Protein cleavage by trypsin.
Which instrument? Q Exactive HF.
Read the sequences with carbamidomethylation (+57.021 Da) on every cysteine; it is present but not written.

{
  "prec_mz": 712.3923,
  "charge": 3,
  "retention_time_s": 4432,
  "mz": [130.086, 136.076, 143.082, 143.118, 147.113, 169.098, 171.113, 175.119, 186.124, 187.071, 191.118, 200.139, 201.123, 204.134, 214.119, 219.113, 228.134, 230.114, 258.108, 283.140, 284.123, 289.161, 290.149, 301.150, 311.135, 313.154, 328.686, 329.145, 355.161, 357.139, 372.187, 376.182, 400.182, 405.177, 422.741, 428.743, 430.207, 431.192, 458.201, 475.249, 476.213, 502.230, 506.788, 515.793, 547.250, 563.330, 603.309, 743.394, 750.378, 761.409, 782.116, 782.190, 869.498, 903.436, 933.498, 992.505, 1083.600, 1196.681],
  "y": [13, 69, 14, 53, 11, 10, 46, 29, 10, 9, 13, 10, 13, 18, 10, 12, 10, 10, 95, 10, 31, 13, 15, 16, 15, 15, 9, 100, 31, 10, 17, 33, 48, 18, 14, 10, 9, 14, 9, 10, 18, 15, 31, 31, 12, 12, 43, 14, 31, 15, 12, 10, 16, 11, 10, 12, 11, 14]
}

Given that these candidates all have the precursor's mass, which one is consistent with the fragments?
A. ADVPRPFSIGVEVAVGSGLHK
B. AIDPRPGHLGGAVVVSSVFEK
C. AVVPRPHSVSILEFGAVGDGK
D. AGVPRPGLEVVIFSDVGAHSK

C fits best.

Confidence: high, 99%
What each peak is:
mz,ion
147.113,y1
204.134,y2
376.182,y4
475.249,y5
603.309,y7
750.378,y8
992.505,y10
933.498,y18^2
171.113,b2
422.741,b8^2
515.793,b10^2
130.086,y1-NH3
186.124,y2-H2O
301.150,y3-H2O
506.788,b10-H2O^2
563.330,b11-H2O^2
143.118,a2
228.134,internal GAV
329.145,internal VGDG
405.177,internal EFGA